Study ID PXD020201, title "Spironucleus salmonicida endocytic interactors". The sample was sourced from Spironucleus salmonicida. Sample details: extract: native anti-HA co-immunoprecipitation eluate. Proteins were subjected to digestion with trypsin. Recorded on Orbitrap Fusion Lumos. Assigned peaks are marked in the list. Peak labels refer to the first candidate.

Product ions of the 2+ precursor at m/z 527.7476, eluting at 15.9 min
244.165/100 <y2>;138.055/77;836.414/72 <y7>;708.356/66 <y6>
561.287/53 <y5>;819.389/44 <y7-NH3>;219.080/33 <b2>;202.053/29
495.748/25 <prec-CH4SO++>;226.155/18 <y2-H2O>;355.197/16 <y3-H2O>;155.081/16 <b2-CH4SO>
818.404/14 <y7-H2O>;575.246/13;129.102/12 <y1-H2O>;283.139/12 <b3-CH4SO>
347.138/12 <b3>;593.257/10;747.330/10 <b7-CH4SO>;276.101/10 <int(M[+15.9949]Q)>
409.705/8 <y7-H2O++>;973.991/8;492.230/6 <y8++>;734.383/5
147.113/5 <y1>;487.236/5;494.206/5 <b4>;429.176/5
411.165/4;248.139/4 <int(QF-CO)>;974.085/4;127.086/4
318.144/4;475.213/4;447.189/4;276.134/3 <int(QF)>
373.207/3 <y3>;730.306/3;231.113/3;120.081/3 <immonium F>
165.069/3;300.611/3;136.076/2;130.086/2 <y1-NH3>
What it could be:
1. AM[+15.9949]QFSTEPK - very strong, 99%
Mods: oxidation on M2
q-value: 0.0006
From protein: Dynein heavy chain (SS50377_14661, V6LX80)
Location: 2339-2347
Species: Spironucleus salmonicida
Observed mass: 1053.481 Da